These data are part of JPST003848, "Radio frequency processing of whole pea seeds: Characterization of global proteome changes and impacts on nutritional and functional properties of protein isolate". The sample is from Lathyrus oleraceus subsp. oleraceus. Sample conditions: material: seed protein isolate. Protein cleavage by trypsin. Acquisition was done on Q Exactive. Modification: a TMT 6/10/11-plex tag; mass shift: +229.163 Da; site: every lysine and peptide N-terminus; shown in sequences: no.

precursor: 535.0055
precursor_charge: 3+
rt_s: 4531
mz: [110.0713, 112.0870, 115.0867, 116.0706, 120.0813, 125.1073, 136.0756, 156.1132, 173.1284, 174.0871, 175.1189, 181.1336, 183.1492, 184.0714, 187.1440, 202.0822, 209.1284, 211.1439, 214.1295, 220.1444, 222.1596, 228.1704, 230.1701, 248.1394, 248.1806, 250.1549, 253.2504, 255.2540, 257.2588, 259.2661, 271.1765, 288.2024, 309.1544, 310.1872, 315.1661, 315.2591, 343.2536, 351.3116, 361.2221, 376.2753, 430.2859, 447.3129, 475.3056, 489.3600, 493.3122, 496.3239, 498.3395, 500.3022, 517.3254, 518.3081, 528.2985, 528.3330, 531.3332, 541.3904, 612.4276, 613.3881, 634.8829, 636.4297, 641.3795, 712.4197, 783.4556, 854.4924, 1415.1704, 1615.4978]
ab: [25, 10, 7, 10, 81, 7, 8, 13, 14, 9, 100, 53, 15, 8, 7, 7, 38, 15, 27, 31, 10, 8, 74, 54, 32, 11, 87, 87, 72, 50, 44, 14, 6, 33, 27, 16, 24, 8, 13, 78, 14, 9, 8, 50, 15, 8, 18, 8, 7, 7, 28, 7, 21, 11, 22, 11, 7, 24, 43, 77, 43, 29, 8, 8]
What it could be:
  PGGSIAAALFLK [confident]
Molecular formula: C70[13C]8H129N15[15N]2O18; Calculated monoisotopic mass: 1601.9911 Da; Mass error: +2.3 ppm; Bond coverage: 8 of 11; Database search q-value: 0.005; Protein: Cytosol aminopeptidase domain-containing protein (KIW84_040262, A0A9D4X719); Position in protein: 520-531; Organism: Pisum sativum; Neutral mass: 1601.995 Da; Residues the ladder does not order: P1-S4
Interpreted peaks:
| m/z | ion |
|---|---|
| 120.0813 | imm(F) |
| 376.2753 | y1 |
| 712.4197 | b6 |
| 230.1701 | cleaved tag |
| 489.3600 | y2 |
| 783.4556 | b7 |
| 641.3795 | b5 |
| 854.4924 | b8 |
| 528.2985 | b4 |
| 315.1661 | internal GGSI |
| 636.4297 | y3 |
| 613.3881 | a5 |
| 500.3022 | a4 |
| 184.0714 | internal GGS-H2O |
| 202.0822 | internal GGS |